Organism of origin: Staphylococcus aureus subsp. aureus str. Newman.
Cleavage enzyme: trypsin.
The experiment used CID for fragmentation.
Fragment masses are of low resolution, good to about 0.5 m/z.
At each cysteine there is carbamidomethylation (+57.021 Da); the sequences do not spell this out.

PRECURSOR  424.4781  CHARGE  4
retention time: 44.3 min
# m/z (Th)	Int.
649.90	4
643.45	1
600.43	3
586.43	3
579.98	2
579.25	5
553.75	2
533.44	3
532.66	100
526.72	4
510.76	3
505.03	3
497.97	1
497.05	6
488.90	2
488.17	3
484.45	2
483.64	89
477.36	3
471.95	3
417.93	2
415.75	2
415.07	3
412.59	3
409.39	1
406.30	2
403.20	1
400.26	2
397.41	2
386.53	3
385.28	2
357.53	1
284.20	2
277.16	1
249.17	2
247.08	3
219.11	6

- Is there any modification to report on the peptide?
  Yes, this peptide has a heavy SILAC label on R7 and a heavy SILAC label on R13.

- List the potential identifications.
  * VFYQHNR[+10.0083]DEVIVR[+10.0083]: 0.99

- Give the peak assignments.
  219.11 (a2) | 247.08 (b2) | 483.64 (y11+++) | 510.76 (y8++) | 532.66 (y12+++) | 579.25 (y9++) | 600.43 (b9++) | 649.90 (b10++)